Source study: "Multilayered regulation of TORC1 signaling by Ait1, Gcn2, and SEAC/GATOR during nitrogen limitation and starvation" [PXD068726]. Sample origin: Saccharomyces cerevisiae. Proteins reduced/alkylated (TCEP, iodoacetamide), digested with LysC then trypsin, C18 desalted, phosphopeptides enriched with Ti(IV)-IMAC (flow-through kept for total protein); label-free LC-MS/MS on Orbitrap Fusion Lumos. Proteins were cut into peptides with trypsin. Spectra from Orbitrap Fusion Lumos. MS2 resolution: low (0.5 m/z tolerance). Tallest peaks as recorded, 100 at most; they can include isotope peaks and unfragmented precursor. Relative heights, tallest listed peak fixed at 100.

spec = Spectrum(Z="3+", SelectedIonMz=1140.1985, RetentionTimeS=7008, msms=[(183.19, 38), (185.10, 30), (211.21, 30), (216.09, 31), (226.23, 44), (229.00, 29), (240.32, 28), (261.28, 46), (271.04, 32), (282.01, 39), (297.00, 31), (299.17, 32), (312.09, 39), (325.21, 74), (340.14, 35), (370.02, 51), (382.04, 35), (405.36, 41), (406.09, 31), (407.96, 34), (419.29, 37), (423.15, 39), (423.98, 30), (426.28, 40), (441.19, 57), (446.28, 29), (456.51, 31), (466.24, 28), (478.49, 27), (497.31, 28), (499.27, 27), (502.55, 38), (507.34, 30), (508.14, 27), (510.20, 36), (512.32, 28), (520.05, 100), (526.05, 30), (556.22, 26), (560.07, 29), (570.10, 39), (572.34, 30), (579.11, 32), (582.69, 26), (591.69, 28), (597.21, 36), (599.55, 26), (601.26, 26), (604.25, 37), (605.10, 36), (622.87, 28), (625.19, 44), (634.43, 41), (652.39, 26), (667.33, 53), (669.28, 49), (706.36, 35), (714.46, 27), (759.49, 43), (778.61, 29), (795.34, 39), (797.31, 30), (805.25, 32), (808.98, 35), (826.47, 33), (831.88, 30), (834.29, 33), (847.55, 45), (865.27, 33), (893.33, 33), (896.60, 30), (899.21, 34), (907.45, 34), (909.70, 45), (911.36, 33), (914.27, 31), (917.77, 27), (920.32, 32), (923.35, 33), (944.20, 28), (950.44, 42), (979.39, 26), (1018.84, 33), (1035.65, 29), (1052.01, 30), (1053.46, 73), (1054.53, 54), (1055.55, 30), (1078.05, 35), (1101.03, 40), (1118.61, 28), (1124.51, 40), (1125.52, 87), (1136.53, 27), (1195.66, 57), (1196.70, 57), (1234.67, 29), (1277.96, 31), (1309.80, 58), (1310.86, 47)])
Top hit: SNSST[Phospho]PLNTVISTNNNSANINAAGSNQFTSANK, probability 0.35; or SNSSTPLNT[Phospho]VISTNNNSANINAAGSNQFTSANK, probability 0.15; or SNSS[Phospho]TPLNTVISTNNNSANINAAGSNQFTSANK, probability 0.10; or S[Phospho]NSSTPLNTVISTNNNSANINAAGSNQFTSANK, probability 0.10
Peak identities for the leading candidate: 1053.46 y10, 1309.80 y13, 1195.66 y12, 1054.53 y10+i, 667.33 y6, 1310.86 y13+i, 261.28 y2, 909.70 y8, 1124.51 y11, 795.34 y7, 419.29 y4, 1035.65 y10-H2O, 979.39 y9-NH3, 556.22 b6-H3PO4